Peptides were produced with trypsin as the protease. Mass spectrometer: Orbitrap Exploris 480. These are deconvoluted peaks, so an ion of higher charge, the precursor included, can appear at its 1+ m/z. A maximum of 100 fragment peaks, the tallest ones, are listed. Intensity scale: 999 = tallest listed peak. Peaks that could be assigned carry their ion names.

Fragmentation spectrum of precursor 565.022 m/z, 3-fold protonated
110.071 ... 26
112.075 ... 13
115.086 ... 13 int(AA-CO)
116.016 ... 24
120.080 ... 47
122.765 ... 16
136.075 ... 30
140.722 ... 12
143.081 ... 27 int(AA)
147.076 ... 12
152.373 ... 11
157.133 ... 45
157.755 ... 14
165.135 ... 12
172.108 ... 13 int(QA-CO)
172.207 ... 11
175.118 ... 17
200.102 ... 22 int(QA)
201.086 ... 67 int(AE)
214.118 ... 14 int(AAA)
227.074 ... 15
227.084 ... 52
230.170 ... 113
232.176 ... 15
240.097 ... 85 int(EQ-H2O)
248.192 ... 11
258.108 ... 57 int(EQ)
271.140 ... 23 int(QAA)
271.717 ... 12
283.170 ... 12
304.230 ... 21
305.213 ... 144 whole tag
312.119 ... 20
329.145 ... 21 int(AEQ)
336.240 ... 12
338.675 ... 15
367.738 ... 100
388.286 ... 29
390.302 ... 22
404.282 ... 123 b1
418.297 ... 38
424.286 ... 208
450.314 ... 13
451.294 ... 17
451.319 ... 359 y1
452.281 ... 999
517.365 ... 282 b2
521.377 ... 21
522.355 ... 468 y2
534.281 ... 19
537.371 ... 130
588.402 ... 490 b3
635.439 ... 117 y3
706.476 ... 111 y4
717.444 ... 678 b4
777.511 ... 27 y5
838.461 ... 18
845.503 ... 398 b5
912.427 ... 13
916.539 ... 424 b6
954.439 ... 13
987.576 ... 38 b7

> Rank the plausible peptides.
(tmtpro)-VIAEQAAALAK(tmtpro) (99%)

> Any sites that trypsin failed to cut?
Zero.

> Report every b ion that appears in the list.
b1, b2, b3, b4, b5, b6 and b7.